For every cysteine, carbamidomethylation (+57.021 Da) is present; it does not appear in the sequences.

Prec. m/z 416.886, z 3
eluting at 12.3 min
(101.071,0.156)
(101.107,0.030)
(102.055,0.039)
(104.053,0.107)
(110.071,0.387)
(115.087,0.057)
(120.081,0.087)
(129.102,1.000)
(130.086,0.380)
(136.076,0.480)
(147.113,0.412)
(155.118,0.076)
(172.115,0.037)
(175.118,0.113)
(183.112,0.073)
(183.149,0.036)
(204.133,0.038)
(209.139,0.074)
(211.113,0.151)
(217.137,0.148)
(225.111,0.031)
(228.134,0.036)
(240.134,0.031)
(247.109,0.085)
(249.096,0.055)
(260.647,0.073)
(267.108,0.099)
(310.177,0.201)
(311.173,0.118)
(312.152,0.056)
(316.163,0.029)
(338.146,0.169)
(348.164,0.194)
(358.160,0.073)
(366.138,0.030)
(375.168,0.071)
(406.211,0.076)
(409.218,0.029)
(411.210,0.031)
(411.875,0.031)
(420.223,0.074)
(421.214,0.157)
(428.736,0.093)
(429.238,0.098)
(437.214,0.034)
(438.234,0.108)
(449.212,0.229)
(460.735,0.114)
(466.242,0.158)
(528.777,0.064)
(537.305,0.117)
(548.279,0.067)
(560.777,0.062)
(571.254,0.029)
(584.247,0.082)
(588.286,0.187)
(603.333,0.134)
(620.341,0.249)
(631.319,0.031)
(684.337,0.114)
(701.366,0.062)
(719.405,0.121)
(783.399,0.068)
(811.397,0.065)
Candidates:
* KAEHVM(+15.99)VQYK [99%]
PTMs: oxidation on M6
Molecular formula: C55H89N15O16S
Theoretical neutral mass: 1247.6332 Da
Cleavages seen: 8 of 9
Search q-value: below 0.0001
Protein: UspA domain-containing protein (MEDL_40570, A0A8S3TEA9)
Position in protein: 77-86
Neutral mass: 1247.636 Da
Annotated peaks:
  147.113 y1
  310.177 y2
  438.234 y3
  537.305 y4
  684.337 y5
  783.399 y6
  460.735 y7++
  560.777 y9++
  466.242 b4
  406.211 b7++
  129.102 y1-H2O
  130.086 y1-NH3
  420.223 y3-H2O
  421.214 y3-NH3
  260.647 y4-NH3++
  620.341 y5-CH4SO
  719.405 y6-CH4SO
  428.736 y7-CH4SO++
  528.777 y9-CH4SO++
  183.112 b2-NH3
  311.173 b3-H2O
  312.152 b3-NH3
  449.212 b4-NH3
  225.111 b4-NH3++
  548.279 b5-NH3
  348.164 b6-NH3++
  101.107 a1
  411.210 parent-NH3+++
  228.134 internal-VQ
  247.109 internal-VM(+15.99)
  249.096 internal-EH-H2O
  267.108 internal-EH
  338.146 internal-AEH
  375.168 internal-M(+15.99)VQ
  437.214 internal-AEHV
  101.071 Q immonium
  102.055 E immonium
  104.053 M immonium
  110.071 H immonium
  136.076 Y immonium
  429.238 y7-CH4SO++ 13C

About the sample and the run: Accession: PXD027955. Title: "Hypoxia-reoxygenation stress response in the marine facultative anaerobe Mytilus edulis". The sample was prepared from Mytilus edulis. Sample conditions: material: digestive gland mitochondria; extract: phosphoprotein enrichment; treatment: hypoxia-reoxygenation (10 min anoxia, 15 min reoxygenation). Proteins were proteolysed with trypsin. Tandem mass spectra were obtained on Q Exactive.